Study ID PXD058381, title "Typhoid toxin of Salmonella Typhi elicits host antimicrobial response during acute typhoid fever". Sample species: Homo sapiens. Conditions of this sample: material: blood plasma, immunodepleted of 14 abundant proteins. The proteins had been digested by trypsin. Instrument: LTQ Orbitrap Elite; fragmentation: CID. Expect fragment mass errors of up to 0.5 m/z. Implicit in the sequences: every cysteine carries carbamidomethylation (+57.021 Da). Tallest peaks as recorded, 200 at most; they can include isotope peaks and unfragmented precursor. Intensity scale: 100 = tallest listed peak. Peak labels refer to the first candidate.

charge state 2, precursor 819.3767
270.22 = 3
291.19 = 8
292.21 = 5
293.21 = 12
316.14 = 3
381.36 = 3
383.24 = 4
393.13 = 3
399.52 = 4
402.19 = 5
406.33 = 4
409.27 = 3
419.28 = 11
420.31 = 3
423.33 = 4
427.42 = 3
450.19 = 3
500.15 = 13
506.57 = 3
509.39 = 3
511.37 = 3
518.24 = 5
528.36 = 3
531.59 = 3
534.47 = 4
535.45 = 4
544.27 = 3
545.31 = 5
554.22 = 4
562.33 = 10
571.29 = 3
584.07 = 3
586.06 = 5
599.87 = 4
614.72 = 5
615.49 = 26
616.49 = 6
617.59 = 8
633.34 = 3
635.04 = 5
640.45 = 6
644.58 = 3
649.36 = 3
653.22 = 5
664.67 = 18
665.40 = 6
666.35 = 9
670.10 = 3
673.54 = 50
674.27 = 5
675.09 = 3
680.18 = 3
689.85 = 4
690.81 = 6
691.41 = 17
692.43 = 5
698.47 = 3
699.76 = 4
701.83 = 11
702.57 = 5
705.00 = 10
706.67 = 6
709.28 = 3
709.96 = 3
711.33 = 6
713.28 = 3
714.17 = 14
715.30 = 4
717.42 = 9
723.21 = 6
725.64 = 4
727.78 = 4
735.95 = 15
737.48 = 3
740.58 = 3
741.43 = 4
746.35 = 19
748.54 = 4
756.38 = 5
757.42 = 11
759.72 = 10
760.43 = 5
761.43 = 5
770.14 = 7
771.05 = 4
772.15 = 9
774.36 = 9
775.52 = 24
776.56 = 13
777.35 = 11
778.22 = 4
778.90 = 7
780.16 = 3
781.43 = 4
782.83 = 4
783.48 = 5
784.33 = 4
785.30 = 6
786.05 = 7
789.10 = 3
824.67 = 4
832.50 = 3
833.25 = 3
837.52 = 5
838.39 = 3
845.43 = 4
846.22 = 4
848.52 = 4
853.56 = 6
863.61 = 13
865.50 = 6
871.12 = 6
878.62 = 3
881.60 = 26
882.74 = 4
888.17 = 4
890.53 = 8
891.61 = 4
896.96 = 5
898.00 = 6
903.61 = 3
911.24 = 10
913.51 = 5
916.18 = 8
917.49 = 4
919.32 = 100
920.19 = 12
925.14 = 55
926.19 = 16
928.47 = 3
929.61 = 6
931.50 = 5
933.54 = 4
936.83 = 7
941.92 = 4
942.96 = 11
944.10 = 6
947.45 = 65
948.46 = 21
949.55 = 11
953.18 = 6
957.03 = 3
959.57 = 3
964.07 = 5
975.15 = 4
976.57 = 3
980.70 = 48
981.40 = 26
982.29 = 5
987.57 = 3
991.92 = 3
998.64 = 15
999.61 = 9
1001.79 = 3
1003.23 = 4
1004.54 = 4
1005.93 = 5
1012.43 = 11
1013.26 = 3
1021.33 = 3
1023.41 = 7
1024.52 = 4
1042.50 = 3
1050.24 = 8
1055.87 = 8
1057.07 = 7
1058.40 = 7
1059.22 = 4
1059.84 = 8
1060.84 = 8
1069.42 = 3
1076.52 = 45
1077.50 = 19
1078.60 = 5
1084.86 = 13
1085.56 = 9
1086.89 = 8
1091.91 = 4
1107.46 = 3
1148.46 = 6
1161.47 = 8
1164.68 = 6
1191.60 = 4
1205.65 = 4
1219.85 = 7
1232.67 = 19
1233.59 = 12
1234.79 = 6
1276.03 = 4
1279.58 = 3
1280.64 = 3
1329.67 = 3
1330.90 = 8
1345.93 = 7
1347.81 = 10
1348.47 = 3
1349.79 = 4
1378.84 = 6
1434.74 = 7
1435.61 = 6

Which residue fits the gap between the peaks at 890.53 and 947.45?
It works out to 56.92, which fits glycine (G) (residue mass 57.02).

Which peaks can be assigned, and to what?
y3 at 291.19, b2 at 293.21, b3 at 406.33, y4 at 419.28, y4 13C at 420.31, b4-NH3 at 545.31, b4 at 562.33, y6 at 615.49, y6 13C at 616.49, y12^2+ at 673.54, b5 at 691.41, b5 13C at 692.43, b6 at 748.54, y7-H2O at 757.42, y7 at 775.52, y7 13C at 776.56, b7-H2O at 845.43, b7 at 863.61, y8 at 890.53, y8 13C at 891.61, y9 at 947.45, y9 13C at 948.46, b8 at 1023.41, b8 13C at 1024.52, y10 at 1076.52, y10 13C at 1077.50, y11 at 1232.67, y11 13C at 1233.59, b11-H2O at 1329.67, b11 at 1347.81, b12 at 1434.74, b12 13C at 1435.61

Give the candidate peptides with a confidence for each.
YEIK(+27.99)EGDCPVQSGK [good]

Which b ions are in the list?
b2, b3, b4, b5, b6, b7, b8, b11 and b12.

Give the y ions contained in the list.
y3, y4, y6, y7, y8, y9, y10, y11 and y12.

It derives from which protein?
Kininogen-1 (KNG1, P01042), residues 76 to 89.

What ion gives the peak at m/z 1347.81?
That's b11 at m/z 1347.81, in other words the first 11 residues (YEIKEGDCPVQ), charge 1+.